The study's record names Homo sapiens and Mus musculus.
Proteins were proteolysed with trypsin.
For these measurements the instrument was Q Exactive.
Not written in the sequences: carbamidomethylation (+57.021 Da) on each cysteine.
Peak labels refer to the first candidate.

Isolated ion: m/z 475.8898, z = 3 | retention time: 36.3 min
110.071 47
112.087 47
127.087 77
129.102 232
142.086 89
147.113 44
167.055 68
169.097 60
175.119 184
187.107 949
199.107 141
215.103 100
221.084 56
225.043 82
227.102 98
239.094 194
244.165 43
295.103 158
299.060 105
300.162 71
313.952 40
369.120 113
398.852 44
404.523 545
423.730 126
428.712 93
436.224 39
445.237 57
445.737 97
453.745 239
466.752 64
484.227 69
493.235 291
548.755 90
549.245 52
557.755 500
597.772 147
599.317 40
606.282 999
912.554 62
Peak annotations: 175.119 [y1 +R], 599.317 [y4 +HMR], 300.162 [y4++], 428.712 [y6++ +QE], 493.235 [y7++ +E], 557.755 [y8++ +E], 606.282 [y9++ +P], 404.523 [y9+++], 215.103 [b2 +DV], 445.237 [y3-NH3], 484.227 [y7-H2O++], 548.755 [y8-H2O++], 549.245 [y8-NH3++], 597.772 [y9-NH3++], 187.107 [a2], 199.107 [int. PE-CO], 227.102 [int. PE], 110.071 [H immonium], 112.087 [R-NH3 immonium]
Best match: DVPEEQEHMRR (very strong, 99%)
PTMs: none
Molecular formula: C57H92N20O21S
Calculated monoisotopic mass: 1424.6467 Da
Error: +0.6 ppm
Matched intensity: 69%
Backbone bonds with an ion: 6 of 10
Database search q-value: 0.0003
Protein: 1-acyl-sn-glycerol-3-phosphate acyltransferase epsilon (AGPAT5, Q9NUQ2)
Location: 269-279
Neutral mass: 1424.648 Da